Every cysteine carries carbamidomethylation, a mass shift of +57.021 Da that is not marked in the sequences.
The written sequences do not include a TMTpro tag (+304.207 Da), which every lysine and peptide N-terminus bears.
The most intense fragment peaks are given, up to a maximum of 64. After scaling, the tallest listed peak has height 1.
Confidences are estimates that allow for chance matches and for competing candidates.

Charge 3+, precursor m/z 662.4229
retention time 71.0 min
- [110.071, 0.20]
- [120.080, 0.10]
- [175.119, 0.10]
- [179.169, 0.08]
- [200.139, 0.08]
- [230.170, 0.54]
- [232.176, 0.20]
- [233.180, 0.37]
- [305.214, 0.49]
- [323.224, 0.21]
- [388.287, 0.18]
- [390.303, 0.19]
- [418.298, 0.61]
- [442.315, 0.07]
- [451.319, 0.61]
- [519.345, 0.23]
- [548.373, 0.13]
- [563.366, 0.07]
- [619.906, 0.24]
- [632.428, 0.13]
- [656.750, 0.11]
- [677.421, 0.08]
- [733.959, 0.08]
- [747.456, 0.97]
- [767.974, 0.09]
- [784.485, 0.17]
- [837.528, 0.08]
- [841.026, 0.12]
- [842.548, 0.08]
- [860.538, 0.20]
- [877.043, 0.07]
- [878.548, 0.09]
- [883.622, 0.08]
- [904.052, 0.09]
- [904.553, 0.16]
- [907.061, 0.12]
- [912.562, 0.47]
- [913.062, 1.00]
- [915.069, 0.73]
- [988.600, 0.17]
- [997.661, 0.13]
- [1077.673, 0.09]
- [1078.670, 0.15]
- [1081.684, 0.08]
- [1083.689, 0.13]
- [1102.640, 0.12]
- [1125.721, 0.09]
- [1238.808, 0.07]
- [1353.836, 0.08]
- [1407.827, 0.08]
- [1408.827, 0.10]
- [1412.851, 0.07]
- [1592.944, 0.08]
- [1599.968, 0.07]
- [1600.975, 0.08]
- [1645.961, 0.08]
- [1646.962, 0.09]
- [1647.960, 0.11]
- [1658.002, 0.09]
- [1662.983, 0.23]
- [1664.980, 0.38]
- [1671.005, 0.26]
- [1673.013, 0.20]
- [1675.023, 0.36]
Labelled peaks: [(451.319, "y1 +K"), (883.622, "y2 +K"), (442.315, "y2 2+"), (997.661, "y3 +N"), (1125.721, "y4 +Q"), (563.366, "y4 2+"), (1238.808, "y5 +I"), (619.906, "y5 2+"), (1353.836, "y6 +D"), (677.421, "y6 2+"), (733.959, "y7 2+ +L"), (784.485, "y8 2+ +T"), (418.298, "b1 +L"), (519.345, "b2 +T"), (632.428, "b3 +L"), (747.456, "b4 +D"), (860.538, "b5 +I"), (988.600, "b6 +Q"), (1102.640, "b7 +N"), (767.974, "b8 2+ +K"), (390.303, "a1"), (656.750, "parent-NH3 3+"), (305.214, "intact tag")]
First choice: LTLDIQNKK
Confidence: 99%
Modified residues: only the fixed ones
Formula: C71[13C]21H160N16[15N]6O24
Monoisotopic mass: 1984.2502 Da
Backbone bonds with an ion: 8 of 8
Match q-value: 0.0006
From protein: Apolipoprotein B-100 (APOB, P04114)
Position in protein: 1092-1100
Measured neutral mass: 1984.247 Da

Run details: The sample analysed here came from Homo sapiens. Digest: trypsin. Tandem mass spectra were obtained on Orbitrap Exploris 480 by means of HCD fragmentation.